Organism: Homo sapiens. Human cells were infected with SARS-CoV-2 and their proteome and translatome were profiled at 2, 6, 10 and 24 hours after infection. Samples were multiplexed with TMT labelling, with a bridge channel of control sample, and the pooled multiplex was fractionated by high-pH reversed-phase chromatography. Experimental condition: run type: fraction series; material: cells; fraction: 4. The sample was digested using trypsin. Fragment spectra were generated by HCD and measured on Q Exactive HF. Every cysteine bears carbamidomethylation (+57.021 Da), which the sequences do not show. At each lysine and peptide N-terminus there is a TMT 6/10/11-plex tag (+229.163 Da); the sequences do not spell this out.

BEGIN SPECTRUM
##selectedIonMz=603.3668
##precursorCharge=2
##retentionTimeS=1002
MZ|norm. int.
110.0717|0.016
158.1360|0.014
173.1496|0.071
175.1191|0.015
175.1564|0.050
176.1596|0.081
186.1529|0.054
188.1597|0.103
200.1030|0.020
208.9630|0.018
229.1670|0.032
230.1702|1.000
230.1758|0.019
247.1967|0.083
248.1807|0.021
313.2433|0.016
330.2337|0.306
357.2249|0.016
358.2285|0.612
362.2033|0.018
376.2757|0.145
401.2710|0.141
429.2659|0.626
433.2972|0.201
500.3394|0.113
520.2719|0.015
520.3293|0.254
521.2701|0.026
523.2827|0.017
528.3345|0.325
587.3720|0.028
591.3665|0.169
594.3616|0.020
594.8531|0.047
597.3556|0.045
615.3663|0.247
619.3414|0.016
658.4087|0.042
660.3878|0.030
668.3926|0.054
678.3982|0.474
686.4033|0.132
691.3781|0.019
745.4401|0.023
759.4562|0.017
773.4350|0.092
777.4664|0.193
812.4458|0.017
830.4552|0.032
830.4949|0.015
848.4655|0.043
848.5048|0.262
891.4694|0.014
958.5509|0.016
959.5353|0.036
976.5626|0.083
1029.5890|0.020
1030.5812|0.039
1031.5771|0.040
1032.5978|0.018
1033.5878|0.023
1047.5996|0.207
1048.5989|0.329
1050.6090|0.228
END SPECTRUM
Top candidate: QAVSASGK
ID confidence: almost certain
Mods: only the fixed ones
Elemental formula: C46[13C]8H94N12[15N]2O16
Error: +0.8 ppm
Matched intensity: 76%
Bond coverage: 7 of 7
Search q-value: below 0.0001
Protein: Cytochrome b-c1 complex subunit 7 (UQCRB, P14927)
Residues: 5-12
Species: Homo sapiens
Residues the ladder does not order: none
Peak labels: [(230.1702, "whole tag"), (330.2337, "a1"), (358.2285, "b1"), (376.2757, "y1"), (401.2710, "a2"), (429.2659, "b2"), (433.2972, "y2"), (500.3394, "a3"), (520.3293, "y3"), (528.3345, "b3"), (587.3720, "a4"), (591.3665, "y4"), (594.3616, "precursor-H2O^2+"), (594.8531, "precursor-NH3^2+"), (597.3556, "b4-H2O"), (615.3663, "b4"), (658.4087, "a5"), (660.3878, "y5-H2O"), (668.3926, "b5-H2O"), (678.3982, "y5"), (686.4033, "b5"), (745.4401, "a6"), (759.4562, "y6-H2O"), (773.4350, "b6"), (777.4664, "y6"), (812.4458, "b7-H2O"), (830.4552, "b7"), (830.4949, "y7-H2O"), (848.5048, "y7")]